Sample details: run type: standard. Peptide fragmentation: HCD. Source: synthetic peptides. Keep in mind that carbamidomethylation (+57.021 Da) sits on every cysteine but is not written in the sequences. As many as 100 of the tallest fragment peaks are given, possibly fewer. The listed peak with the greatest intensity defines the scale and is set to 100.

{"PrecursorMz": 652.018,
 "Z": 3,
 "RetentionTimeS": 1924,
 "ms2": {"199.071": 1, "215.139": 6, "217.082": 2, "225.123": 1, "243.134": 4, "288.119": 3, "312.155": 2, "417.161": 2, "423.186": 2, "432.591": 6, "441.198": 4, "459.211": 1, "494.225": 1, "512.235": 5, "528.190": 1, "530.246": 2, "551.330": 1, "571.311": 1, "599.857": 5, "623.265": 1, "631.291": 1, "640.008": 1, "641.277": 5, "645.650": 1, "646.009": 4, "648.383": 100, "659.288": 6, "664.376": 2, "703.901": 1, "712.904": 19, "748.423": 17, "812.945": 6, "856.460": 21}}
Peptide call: ELSEAEPPPLRAPTPPPR (strong)
Calculated mass: 1953.0320 Da
Cleavages seen: 8 of 17
Observed mass: 1953.032 Da
Order not shown by the fragments: E1-L2, P9-A12, P13-R18
Interpreted peaks:
664.376 y6
551.330 y10^2
599.857 y11^2
648.383 y12^2
712.904 y13^2
748.423 y14^2
812.945 y15^2
856.460 y16^2
571.311 y16^3
243.134 b2
459.211 b4
530.246 b5
659.288 b6
703.901 y13-H2O^2
225.123 b2-H2O
312.155 b3-H2O
441.198 b4-H2O
512.235 b5-H2O
641.277 b6-H2O
215.139 a2
631.291 a6
646.009 prec-H2O^3
199.071 int SE-H2O
217.082 int SE
288.119 int SEA
417.161 int SEAE